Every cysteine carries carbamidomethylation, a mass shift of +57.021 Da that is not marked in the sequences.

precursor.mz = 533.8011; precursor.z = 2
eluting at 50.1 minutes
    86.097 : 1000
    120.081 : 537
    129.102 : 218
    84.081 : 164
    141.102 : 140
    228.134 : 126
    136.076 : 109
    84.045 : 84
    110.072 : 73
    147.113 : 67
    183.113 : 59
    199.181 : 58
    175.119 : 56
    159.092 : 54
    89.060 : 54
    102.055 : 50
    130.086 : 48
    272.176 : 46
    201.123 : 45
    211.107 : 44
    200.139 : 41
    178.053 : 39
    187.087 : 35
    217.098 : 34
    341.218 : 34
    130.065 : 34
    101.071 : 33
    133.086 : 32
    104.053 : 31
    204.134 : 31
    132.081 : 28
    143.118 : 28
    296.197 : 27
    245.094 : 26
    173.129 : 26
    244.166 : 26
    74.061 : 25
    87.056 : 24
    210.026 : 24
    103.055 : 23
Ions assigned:
m/z 147.113: y1
m/z 228.134: b2
m/z 341.218: b3
m/z 129.102: y1-18
m/z 130.086: y1-17
m/z 211.107: b2-17
m/z 200.139: a2
m/z 84.045: imm. E-18
m/z 84.081: imm. K-17
m/z 86.097: imm. L/I
m/z 87.056: imm. N
m/z 102.055: imm. E
m/z 120.081: imm. F
Best candidate: LNIFFEGVK
Posterior probability: 0.90
PTMs: none | Theoretical neutral mass: 1065.5859 Da | Mass error: +1.7 ppm | Intensity explained: 67% | Bond coverage: 3 of 8 | Protein: Exocyst complex component 1 (exoc1.S, A0A8J1M150) | Taxon: Xenopus laevis

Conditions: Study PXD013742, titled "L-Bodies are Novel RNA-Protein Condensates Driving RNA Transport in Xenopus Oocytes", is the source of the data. The sample is from Xenopus laevis. Recorded for this sample: material: oocyte lysate, cross-linked, size-exclusion void-volume fractions; time: stage II oocyte. The proteins had been digested by trypsin. MS/MS acquired on Q Exactive.